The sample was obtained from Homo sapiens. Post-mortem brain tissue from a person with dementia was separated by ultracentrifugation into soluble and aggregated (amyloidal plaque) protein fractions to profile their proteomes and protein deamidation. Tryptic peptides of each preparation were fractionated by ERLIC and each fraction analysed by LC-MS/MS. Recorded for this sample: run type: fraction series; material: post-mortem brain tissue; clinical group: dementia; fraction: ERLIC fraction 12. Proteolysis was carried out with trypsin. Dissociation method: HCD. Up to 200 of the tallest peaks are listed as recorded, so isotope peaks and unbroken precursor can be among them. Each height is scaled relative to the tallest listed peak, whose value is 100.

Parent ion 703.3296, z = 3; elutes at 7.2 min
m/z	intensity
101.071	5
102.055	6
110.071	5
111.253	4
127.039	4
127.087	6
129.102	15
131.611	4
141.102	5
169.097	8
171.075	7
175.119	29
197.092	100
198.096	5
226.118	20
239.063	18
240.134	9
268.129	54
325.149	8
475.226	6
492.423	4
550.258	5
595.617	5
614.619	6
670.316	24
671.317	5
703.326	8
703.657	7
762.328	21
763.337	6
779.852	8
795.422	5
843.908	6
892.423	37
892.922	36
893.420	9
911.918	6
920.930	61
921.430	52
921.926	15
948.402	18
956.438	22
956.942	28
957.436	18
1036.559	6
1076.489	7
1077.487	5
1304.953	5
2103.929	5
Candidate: [Acetyl]-GPAGPQGPRGDKGETGEQGDR (almost certain, 99%)
Elemental formula: C84H134N30O34; Calculated monoisotopic mass: 2106.9679 Da; Precursor mass error: -0.4 ppm; Measured neutral mass: 2106.967 Da
Peak annotations:
| m/z | ion |
|---|---|
| 175.119 | y1 |
| 475.226 | y4 |
| 762.328 | y7 |
| 948.402 | y9 |
| 1076.489 | y10 |
| 779.852 | y15 2+ |
| 843.908 | y16 2+ |
| 892.423 | y17 2+ |
| 920.930 | y18 2+ |
| 956.438 | y19 2+ |
| 670.316 | y20 3+ |
| 197.092 | b2 |
| 268.129 | b3 |
| 325.149 | b4 |
| 550.258 | b6 |
| 911.918 | y18-H2O 2+ |
| 169.097 | a2 |
| 240.134 | a3 |
| 703.326 | parent 3+ |
| 226.118 | PQ internal |
| 101.071 | imm Q |
| 102.055 | imm E |
| 198.096 | b2 13C |
| 703.657 | parent 3+ 13C |
| 763.337 | y7 13C |
| 892.922 | y17 2+ 13C |
| 893.420 | y17 2+ 13C2 |
| 921.430 | y18 2+ 13C |
| 921.926 | y18 2+ 13C2 |
| 956.942 | y19 2+ 13C |
| 957.436 | y19 2+ 13C2 |
| 1077.487 | y10 13C |